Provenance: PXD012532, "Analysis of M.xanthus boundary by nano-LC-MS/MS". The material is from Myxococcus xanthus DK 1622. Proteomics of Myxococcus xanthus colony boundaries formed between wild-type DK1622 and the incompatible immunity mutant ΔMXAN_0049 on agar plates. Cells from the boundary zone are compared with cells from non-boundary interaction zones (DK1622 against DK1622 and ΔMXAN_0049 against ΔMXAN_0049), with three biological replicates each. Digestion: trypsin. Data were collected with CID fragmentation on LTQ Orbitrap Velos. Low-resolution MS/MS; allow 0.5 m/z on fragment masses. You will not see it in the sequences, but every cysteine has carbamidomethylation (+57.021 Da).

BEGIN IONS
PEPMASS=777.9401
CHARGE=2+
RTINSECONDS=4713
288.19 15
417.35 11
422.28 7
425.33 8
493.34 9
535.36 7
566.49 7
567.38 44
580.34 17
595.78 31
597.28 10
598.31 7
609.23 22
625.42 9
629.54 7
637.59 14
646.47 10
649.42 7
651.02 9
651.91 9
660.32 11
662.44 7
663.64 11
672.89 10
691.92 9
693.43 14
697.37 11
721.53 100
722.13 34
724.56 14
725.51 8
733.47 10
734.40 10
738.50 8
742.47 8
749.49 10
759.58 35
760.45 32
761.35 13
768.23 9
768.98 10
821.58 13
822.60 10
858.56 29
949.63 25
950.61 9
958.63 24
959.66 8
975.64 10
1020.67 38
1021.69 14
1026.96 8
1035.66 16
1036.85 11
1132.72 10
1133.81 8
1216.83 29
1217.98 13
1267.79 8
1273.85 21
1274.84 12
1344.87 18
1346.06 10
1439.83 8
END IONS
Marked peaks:
ion	m/z
y2	288.19
y3	417.35
b6	535.36
y4	580.34
y10²⁺	609.23
y11²⁺	637.59
y12²⁺	672.89
y5	693.43
y13²⁺	721.53
parent-H2O²⁺	768.98
y6	821.58
y7	949.63
y7 M+1	950.61
b10-NH3	958.63
b10-NH3 M+1	959.66
b10	975.64
y8	1020.67
y8 M+1	1021.69
y10	1216.83
y10 M+1	1217.98
b12	1267.79
y11	1273.85
y11 M+1	1274.84
y12	1344.87
y12 M+1	1346.06
Sequence: IPAGPVAQQLYELR
Chance of being right: 0.99
Next best: none close
Modifications: none | Precursor mass error: +5.8 ppm | Share of listed intensity explained: 48% | Bonds covered: 11 of 13 | Organism: Myxococcus xanthus | Observed mass: 1553.866 Da | Residues whose order the peaks leave open: P5-V6, L13-R14